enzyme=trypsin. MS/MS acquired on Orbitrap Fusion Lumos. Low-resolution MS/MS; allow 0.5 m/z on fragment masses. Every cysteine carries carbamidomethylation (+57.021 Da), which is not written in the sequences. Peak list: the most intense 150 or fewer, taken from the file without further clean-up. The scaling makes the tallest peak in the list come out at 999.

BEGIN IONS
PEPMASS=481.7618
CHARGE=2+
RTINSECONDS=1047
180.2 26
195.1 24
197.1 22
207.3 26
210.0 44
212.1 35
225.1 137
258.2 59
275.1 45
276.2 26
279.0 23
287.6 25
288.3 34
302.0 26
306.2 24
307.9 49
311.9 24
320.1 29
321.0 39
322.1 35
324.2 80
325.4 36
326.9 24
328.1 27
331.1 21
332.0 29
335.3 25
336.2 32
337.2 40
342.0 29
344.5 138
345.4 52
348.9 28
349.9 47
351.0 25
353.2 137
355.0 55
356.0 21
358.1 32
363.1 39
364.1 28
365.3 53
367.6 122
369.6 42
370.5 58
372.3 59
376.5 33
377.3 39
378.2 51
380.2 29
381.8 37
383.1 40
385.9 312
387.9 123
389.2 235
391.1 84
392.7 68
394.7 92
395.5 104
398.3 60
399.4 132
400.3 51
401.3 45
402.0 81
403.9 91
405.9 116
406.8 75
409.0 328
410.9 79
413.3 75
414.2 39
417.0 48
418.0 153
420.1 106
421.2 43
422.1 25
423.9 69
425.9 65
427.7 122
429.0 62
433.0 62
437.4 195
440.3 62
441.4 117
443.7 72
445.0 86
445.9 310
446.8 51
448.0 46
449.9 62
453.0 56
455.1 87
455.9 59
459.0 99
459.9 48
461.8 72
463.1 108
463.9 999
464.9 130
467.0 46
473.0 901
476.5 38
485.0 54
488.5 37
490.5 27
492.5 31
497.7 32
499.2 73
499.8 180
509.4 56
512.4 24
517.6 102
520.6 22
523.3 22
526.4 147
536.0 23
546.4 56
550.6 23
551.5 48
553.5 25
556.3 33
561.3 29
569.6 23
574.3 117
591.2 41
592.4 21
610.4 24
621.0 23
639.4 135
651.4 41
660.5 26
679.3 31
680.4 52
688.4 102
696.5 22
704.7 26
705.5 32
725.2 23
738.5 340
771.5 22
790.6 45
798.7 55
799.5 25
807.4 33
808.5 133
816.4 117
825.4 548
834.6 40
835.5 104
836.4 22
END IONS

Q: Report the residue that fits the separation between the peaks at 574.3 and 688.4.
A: A residue mass of 114.0, that of asparagine (N), matches the observed gap of 114.1.

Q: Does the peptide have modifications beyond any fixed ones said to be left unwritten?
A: No modifications to list.

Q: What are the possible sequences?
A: HSVLHNQK
Posterior probability: 99%

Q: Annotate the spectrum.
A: 473.0 precursor-H2O++, 825.4 y7+, 738.5 y6+, 409.0 b7++, 389.2 y3+, 437.4 b4+, 526.4 y4+, 225.1 b2+, 639.4 y5+, 808.5 y7-NH3+, 816.4 b7+, 574.3 b5+, 688.4 b6+, 324.2 b3+, 275.1 y2+, 556.3 b5-H2O+, 306.2 b3-H2O+, 197.1 a2+

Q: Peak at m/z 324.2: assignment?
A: The signal at m/z 324.2 corresponds to b3+, namely the first 3 residues (HSV), charge 1+.